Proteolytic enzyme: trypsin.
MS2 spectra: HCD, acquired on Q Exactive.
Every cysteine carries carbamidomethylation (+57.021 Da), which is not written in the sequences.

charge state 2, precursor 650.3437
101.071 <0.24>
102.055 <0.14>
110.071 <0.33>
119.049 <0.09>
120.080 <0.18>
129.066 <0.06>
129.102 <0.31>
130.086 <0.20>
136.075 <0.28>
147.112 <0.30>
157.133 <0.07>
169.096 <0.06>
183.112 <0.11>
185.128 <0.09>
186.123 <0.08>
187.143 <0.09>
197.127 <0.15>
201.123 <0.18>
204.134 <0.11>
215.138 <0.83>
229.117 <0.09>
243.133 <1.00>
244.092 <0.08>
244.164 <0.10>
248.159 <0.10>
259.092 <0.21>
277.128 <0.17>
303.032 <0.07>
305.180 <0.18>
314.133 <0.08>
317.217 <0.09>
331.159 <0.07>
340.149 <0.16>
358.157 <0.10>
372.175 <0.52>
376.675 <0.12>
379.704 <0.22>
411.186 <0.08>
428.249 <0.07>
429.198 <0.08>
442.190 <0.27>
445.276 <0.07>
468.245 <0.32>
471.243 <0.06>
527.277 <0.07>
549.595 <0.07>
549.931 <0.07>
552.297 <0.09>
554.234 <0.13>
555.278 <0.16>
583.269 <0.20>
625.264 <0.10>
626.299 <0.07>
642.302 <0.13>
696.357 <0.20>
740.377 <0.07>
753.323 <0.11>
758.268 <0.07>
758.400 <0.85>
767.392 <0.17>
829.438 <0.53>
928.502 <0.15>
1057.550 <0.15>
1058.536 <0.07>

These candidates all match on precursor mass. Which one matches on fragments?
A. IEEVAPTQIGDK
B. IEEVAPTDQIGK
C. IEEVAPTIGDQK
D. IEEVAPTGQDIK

The answer is B, IEEVAPTDQIGK.

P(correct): 99%
Marked peaks:
m/z 101.071: immonium Q
m/z 102.055: immonium E
m/z 129.102: y_1-H2O
m/z 130.086: y_1-NH3
m/z 147.112: y_1
m/z 169.096: int. AP
m/z 186.123: y_2-H2O
m/z 201.123: int. EV-CO
m/z 204.134: y_2
m/z 215.138: a_2
m/z 229.117: int. EV
m/z 243.133: b_2
m/z 244.092: int. DQ
m/z 259.092: int. EE
m/z 314.133: int. PTD
m/z 317.217: y_3
m/z 340.149: int. EEV-H2O
m/z 358.157: int. EEV
m/z 372.175: b_3
m/z 379.704: y_7(2+)
m/z 428.249: y_4-NH3
m/z 429.198: int. EEVA
m/z 442.190: int. PTDQ
m/z 445.276: y_4
m/z 471.243: b_4
m/z 555.278: int. PTDQI
m/z 740.377: b_7
m/z 758.400: y_7
m/z 829.438: y_8
m/z 928.502: y_9
m/z 1057.550: y_10